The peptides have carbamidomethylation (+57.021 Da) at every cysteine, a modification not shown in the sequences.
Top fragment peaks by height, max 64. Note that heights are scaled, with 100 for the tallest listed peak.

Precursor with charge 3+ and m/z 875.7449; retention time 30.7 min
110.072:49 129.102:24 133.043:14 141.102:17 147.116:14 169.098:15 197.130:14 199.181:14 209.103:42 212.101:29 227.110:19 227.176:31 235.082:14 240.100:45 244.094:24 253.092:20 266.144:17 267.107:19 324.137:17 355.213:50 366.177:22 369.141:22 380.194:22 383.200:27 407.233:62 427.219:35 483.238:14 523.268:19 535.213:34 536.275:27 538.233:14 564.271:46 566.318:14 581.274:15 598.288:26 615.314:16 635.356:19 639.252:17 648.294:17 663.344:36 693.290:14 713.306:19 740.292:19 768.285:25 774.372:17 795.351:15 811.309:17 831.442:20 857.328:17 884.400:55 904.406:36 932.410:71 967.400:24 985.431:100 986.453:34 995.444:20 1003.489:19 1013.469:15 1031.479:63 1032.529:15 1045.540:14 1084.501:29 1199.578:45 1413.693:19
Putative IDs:
1. (-17.03)-QQEPSLEHVPAVDQVTGNDQDHAK	99%
Elemental formula: C110H169N33O42
Intensity explained: 60%
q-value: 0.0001
Observed mass: 2624.213 Da
Fragment assignments:
imm. H	110.072
y1-H2O	129.102
int. PA-CO	141.102
int. PA	169.098
int. VP	197.130
int. HA	209.103
a2	212.101
y4-NH3(2+)	227.110
b2	240.100
int. DQ	244.094
int. DH	253.092
int. EH	267.107
y3	355.213
int. EHV	366.177
b3	369.141
int. LEH	380.194
int. EPSL	427.219
b5-H2O	535.213
y5-NH3	581.274
y5	598.288
b6-H2O	648.294
int. PSLEHV	663.344
b7	795.351
y8	884.400
b8	932.410
y9	985.431
a9	1003.489
b9-H2O	1013.469
b9	1031.479
y10	1084.501
b11	1199.578
b13	1413.693

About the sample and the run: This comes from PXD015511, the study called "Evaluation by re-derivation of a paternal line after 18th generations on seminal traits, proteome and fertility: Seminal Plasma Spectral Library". organism=Oryctolagus cuniculus. Pooled seminal plasma was resolved by 1D SDS-PAGE into 5 slices, in-gel trypsin digested, and analysed by nano-LC (C18, 30 min gradient) on a TripleTOF 5600 in data-dependent acquisition for a spectral library. Proteolytic enzyme: trypsin. Tandem mass spectra were obtained on TripleTOF 5600.